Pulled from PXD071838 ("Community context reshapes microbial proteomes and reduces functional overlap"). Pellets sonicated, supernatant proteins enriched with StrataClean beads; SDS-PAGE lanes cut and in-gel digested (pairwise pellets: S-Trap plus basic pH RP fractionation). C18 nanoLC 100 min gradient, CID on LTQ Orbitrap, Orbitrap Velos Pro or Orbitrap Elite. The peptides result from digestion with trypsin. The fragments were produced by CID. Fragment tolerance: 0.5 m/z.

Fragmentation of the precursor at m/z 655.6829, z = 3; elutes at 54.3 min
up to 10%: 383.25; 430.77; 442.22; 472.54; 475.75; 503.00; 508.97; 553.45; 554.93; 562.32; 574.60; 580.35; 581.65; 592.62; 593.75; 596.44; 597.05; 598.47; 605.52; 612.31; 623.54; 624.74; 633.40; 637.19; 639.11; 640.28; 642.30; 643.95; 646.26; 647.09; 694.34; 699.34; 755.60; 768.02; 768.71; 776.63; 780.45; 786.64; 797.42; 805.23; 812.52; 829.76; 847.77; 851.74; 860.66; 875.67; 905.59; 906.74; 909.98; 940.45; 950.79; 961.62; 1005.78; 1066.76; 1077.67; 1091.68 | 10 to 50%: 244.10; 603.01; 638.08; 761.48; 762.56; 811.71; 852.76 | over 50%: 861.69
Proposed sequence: LKDQYGAEVTVVTM(+15.99)GLPK
Conf.: probable
Other candidates: none
Modifications: oxidation on M14 | Precursor error: -1.0 ppm | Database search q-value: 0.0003 | Organism: Butyrivibrio fibrisolvens | Neutral mass: 1964.027 Da | Stretches of unproven order: L1-E8, V12-L16, P17-K18
Matched peaks:
y(2) 244.10
b(9)^2 503.00
b(10)^2 553.45
b(11)^2 603.01
y(7) 761.48
y(7) iso1 762.56
b(16)-H2O^2 852.76
y(8) 860.66
b(16)^2 861.69
b(8) 905.59
y(9) 961.62